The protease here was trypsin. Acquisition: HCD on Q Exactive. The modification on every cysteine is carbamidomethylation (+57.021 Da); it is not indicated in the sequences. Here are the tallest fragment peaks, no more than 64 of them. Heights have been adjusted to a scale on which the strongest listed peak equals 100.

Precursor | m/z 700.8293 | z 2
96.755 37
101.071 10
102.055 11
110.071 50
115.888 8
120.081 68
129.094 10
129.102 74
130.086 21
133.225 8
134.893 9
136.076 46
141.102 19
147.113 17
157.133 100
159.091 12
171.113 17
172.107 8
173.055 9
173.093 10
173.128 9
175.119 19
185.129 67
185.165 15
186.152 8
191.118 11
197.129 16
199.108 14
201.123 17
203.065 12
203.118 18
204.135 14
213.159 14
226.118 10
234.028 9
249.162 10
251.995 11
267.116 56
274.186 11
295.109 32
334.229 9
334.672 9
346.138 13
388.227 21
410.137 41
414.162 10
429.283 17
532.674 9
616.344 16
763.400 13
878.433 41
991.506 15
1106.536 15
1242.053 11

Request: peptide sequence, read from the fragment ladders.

Precursor (2+) at m/z 700.8293: neutral mass 1399.644 Da.

y series | from C-terminus | start H2O + H+ (19.018):
y1 175.119: +156.101 = R
y2 274.186: +99.067 = V
y3 388.227: +114.041 = N
y5 616.344: +228.117 = possibly D + L/I, or E + V
y6 763.400: +147.056 = F
y7 878.433: +115.033 = D
y8 991.506: +113.073 = L/I
y9 1106.536: +115.030 = D
Gap from the last y ion to MH+: 294.12 = possibly F + M(+15.99), or M + Y

b ions in order from the N-terminus, measured from a proton (1.007):
b2 295.109: +294.102 = possibly F + M(+15.99), or M + Y
b3 410.137: +115.028 = D

From these steps alone: {294.102}DLDF{228.117}NVR. Each L may be isoleucine.

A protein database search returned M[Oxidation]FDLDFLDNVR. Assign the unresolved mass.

M[Oxidation]F accounts for the 294.102 gap (calc. 294.104).
LD accounts for the 228.117 gap (calc. 228.111).
Whole peptide: calculated 1399.644 Da, measured 1399.644.

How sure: 0.99
Fragment assignments: {"120.081": "Imm-F", "175.119": "y1", "267.116": "a2", "274.186": "y2", "295.109": "b2", "346.138": "b3-CH4SO", "388.227": "y3", "410.137": "b3", "616.344": "y5", "763.400": "y6", "878.433": "y7", "991.506": "y8", "1106.536": "y9"}